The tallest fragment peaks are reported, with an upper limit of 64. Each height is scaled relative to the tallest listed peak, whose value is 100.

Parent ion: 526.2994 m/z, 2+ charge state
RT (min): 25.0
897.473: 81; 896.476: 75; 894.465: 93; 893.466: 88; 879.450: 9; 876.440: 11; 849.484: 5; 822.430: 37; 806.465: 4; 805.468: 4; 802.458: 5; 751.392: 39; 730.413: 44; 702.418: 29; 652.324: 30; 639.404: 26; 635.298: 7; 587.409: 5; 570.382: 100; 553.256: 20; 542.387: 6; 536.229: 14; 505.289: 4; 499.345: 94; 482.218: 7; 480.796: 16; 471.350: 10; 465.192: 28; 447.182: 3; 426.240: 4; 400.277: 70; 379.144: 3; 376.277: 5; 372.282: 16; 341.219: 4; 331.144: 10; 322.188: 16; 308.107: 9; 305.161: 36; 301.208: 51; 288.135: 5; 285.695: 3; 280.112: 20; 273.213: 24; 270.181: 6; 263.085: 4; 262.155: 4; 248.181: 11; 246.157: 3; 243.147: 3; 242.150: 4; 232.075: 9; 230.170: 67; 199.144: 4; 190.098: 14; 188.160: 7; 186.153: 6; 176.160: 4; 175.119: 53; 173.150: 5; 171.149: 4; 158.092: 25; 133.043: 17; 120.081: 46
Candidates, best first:
  (tmt)-AVVAC(cam)FR - near certain
Elemental formula: C44[13C]4H79N12[15N]O11S; Explained intensity: 62%; Cleavages seen: 6 of 6
What each peak is:
897.473: 81 "none"; 896.476: 75 "none"; 894.465: 93 "none"; 893.466: 88 "none"; 879.450: 9 "none"; 876.440: 11 "none"; 849.484: 5 "none"; 822.430: 37 "none"; 806.465: 4 "none"; 805.468: 4 "none"; 802.458: 5 "none"; 751.392: 39 "y6"; 730.413: 44 "b5"; 702.418: 29 "a5"; 652.324: 30 "y5"; 639.404: 26 "none"; 635.298: 7 "y5-NH3"; 587.409: 5 "none"; 570.382: 100 "b4"; 553.256: 20 "y4"; 542.387: 6 "a4"; 536.229: 14 "y4-NH3"; 505.289: 4 "none"; 499.345: 94 "b3"; 482.218: 7 "y3"; 480.796: 16 "none"; 471.350: 10 "a3"; 465.192: 28 "y3-NH3"; 447.182: 3 "none"; 426.240: 4 "none"; 400.277: 70 "b2"; 379.144: 3 "internal-AC(cam)F"; 376.277: 5 "none"; 372.282: 16 "a2"; 341.219: 4 "none"; 331.144: 10 "internal-VAC(cam)"; 322.188: 16 "y2"; 308.107: 9 "internal-C(cam)F"; 305.161: 36 "y2-NH3"; 301.208: 51 "b1"; 288.135: 5 "none"; 285.695: 3 "none"; 280.112: 20 "internal-C(cam)F-CO"; 273.213: 24 "a1"; 270.181: 6 "internal-VVA"; 263.085: 4 "none"; 262.155: 4 "none"; 248.181: 11 "none"; 246.157: 3 "none"; 243.147: 3 "none"; 242.150: 4 "none"; 232.075: 9 "internal-AC(cam)"; 230.170: 67 "tag ion"; 199.144: 4 "internal-VV"; 190.098: 14 "none"; 188.160: 7 "none"; 186.153: 6 "none"; 176.160: 4 "none"; 175.119: 53 "y1"; 173.150: 5 "none"; 171.149: 4 "internal-VV-CO"; 158.092: 25 "y1-NH3"; 133.043: 17 "immonium C(cam)"; 120.081: 46 "immonium F"

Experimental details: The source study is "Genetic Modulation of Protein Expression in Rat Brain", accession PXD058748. Taxonomy: Rattus norvegicus. Conditions of this sample: material: whole brain. Cleavage enzyme: trypsin. The measurements used Orbitrap Fusion as the mass spectrometer and HCD for fragmentation.